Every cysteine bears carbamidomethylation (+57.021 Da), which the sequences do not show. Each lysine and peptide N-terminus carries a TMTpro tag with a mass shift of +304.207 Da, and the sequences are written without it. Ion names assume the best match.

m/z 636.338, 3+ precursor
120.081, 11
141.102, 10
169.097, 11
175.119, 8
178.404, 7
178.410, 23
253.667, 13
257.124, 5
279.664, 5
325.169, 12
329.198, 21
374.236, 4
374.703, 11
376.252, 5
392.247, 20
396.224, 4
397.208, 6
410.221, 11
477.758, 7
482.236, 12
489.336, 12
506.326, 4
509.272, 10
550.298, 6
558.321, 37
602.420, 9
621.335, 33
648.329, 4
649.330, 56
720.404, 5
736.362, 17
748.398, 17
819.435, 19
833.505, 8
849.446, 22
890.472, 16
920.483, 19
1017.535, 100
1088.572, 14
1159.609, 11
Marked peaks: 120.08 imm. F; 141.10 int(AP-CO); 169.10 int(AP); 175.12 y1; 392.25 b1; 397.21 int(PALD); 509.27 y9²⁺; 550.30 y4; 621.34 y5; 649.33 b3; 720.40 a4; 736.36 y6; 748.40 b4; 819.44 b5; 849.45 y7; 890.47 b6; 920.48 y8; 1017.54 y9; 1088.57 y10; 1159.61 y11
Best match: SPCVAAPALDAFVER
Reliability: firm, 99%
Alternatives: none
Mods: only the fixed ones
Protein match: Potassium channel subfamily K member 6 (KCNK6, Q9Y257)
Residues: 51-65
Protein's organism: Homo sapiens
Order not fixed by the main ion series: P2-C3, F12-E14

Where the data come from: Sample organism: Homo sapiens. Recorded for this sample: strain: HCT116; material: cell lysate; extract: soluble fraction after 48-58 °C heat gradient; multiplexed treatments: water control, O-acetyl-ADP-ribose, ADP-ribose, nicotinamide, NAD, AMP (1 mM each). The protease used was trypsin. These are HCD spectra acquired on Orbitrap Fusion Lumos.